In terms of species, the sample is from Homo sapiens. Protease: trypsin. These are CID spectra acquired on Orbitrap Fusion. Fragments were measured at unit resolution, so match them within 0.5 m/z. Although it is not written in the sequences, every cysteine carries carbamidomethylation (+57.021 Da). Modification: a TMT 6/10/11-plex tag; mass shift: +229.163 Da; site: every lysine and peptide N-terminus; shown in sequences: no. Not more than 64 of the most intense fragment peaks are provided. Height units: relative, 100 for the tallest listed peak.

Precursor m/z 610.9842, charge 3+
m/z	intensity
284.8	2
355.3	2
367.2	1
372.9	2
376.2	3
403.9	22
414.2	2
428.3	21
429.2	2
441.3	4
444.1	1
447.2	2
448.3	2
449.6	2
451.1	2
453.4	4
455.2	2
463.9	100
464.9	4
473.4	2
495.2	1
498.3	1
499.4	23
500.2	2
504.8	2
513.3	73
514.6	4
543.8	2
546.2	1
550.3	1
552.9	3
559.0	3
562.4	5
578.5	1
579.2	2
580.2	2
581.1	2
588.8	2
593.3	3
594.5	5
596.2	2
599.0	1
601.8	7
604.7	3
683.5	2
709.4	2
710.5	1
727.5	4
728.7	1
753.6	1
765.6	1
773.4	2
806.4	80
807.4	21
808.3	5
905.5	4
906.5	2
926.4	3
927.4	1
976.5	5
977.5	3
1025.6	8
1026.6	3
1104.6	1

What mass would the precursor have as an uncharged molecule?
Subtract 1.00728 from the m/z and multiply the result by 3: 1829.931 Da.

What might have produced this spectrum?
HCSLQAVPEEIYR
Posterior probability: 99%

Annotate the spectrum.
y4 (580.2), y6 (806.4), y6^2+ (403.9), y7 (905.5), y7^2+ (453.4), y8 (976.5), b4 (727.5), b5^2+ (428.3), b6 (926.4), b6^2+ (463.9), b7 (1025.6), b7^2+ (513.3), a2 (499.4), y6 isotope (807.4), y7 isotope (906.5), b6 isotope (927.4), y8 isotope (977.5), b7 isotope (1026.6)

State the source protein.
Protein scribble homolog (SCRIB, Q14160), residues 21 to 33.

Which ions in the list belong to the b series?
b4, b5, b6 and b7.

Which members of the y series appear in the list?
y4, y6, y7 and y8.